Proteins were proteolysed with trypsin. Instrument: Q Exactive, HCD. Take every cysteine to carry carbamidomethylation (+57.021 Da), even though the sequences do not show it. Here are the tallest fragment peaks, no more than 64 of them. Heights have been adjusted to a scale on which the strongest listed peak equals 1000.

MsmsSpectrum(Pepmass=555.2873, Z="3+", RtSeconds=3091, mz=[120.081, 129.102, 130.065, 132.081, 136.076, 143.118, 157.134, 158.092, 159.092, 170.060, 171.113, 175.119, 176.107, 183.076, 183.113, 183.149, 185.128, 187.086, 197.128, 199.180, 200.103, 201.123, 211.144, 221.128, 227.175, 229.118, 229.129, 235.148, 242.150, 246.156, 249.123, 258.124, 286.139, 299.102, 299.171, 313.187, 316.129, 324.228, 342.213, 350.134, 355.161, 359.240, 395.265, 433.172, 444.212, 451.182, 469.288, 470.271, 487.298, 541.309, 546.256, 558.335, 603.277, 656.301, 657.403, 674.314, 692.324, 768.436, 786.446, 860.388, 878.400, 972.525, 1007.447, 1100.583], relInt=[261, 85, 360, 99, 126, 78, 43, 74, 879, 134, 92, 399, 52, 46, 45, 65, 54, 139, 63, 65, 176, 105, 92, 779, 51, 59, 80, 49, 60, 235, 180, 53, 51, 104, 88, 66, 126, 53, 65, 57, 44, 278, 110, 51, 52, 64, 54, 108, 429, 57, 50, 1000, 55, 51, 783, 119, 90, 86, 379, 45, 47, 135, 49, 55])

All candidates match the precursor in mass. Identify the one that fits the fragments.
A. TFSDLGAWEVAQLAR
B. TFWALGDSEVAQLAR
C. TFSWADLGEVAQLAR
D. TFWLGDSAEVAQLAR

TFSDLGAWEVAQLAR, candidate A.

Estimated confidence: high
Peak identities: immonium F (120.08) | LG-28 internal (143.12) | LA-28 internal (157.13) | y(1)-17 (158.09) | immonium W (159.09) | LG internal (171.11) | y(1) (175.12) | LA internal (185.13) | AQ internal (200.10) | DL-28 internal (201.12) | a(2) (221.13) | DL internal (229.12) | y(2)-17 (229.13) | QL internal (242.15) | y(2) (246.16) | b(2) (249.12) | AW internal (258.12) | DLG internal (286.14) | VAQ internal (299.17) | AQL internal (313.19) | WE internal (316.13) | y(3)-17 (342.21) | FSD internal (350.13) | y(3) (359.24) | b(4)-18 (433.17) | b(4) (451.18) | y(4)-18 (469.29) | y(4)-17 (470.27) | y(4) (487.30) | y(5)-17 (541.31) | b(5)-18 (546.26) | y(5) (558.34) | b(6)-18 (603.28) | y(6) (657.40) | b(7)-18 (674.31) | b(7) (692.32) | y(7)-18 (768.44) | y(7) (786.45) | b(8)-18 (860.39) | b(8) (878.40) | y(8) (972.53) | b(9) (1007.45) | y(10) (1100.58)